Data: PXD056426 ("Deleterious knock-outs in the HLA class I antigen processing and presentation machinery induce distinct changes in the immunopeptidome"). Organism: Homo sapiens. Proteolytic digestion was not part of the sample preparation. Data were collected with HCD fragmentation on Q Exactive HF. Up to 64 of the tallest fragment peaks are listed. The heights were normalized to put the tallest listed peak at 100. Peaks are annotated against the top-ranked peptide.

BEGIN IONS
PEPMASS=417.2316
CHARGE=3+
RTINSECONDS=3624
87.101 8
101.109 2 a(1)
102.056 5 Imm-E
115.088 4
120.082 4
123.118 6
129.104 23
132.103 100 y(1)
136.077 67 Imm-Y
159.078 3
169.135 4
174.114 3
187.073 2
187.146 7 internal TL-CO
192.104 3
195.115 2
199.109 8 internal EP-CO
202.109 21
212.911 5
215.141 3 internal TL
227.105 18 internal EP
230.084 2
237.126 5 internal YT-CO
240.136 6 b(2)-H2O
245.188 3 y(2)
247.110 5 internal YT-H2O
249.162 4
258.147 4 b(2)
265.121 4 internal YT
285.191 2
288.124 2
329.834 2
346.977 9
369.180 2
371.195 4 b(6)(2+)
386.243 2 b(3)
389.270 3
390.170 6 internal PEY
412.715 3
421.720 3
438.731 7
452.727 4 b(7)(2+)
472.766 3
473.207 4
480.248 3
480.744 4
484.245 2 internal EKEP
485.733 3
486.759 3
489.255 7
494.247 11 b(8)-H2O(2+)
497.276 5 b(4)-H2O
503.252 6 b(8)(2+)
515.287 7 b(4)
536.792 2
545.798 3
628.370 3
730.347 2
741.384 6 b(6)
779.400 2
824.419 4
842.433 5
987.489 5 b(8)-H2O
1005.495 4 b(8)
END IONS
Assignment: KEKEPEYTLL (confidence 0.99)
Mods: none | Mass error: +10.2 ppm | Intensity explained: 63% | Bond coverage: 7 of 9 | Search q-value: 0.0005 | Source protein: Double-stranded RNA-binding protein Staufen homolog 1 (STAU1, O95793) | Protein's organism: Homo sapiens | Measured neutral mass: 1248.673 Da | Residues whose order the peaks leave open: K1-E2, P5-E6